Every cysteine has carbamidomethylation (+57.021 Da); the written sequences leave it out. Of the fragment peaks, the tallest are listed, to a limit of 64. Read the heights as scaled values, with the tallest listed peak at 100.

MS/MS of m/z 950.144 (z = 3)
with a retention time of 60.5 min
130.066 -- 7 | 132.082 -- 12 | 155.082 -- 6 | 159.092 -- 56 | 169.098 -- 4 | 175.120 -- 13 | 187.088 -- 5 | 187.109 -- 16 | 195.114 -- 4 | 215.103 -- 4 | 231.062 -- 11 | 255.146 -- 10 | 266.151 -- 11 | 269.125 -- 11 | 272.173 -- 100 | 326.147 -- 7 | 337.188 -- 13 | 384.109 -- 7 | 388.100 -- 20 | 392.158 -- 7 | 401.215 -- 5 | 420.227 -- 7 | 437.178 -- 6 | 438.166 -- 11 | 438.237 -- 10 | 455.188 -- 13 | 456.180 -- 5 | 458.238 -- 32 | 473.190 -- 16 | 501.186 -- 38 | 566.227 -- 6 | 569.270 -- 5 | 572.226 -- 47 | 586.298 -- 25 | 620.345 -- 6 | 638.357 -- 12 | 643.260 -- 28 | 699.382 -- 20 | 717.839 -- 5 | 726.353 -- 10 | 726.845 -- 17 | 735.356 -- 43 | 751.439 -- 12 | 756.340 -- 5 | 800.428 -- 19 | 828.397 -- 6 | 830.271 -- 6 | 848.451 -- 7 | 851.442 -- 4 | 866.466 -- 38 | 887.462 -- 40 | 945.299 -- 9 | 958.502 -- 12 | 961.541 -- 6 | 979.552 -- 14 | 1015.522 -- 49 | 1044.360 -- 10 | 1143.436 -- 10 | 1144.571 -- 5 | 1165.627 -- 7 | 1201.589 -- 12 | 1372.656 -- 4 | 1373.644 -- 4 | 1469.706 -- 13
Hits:
* N[Deamidated]VPPAATSLIDLWPGNGEGASTLQGEPR, probability 98%
PTMs: deamidation on N1 | Elemental formula: C124H194N34O43 | Calculated monoisotopic mass: 2847.4039 Da | Bonds covered: 16 of 27 | Protein match: Drebrin (DBN1, Q16643) | Taxon: Homo sapiens | Measured neutral mass: 2847.410 Da | Order not fixed by the main ion series: N1-V2, P3-L12, G15-N16
Peak labels: 155.082: internal PG, 159.092: imm. W, 169.098: internal PA, 175.120: y1, 187.109: a2, 195.114: internal PP, 215.103: b2, 255.146: y2-NH3, 266.151: internal PPA, 269.125: internal PGN, 272.173: y2, 326.147: internal PGNG, 337.188: internal PPAA, 401.215: y3, 438.237: internal PPAAT, 455.188: internal PGNGE, 458.238: y4, 569.270: y5-NH3, 586.298: y5, 699.382: y6, 726.353: y15-H2O++, 726.845: y15-NH3++, 735.356: y15++, 800.428: y7, 828.397: y16++, 887.462: y8, 958.502: y9, 1015.522: y10, 1144.571: y11, 1201.589: y12, 1372.656: y14, 1469.706: y15

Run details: Source species: Homo sapiens. The experiment used HCD for fragmentation.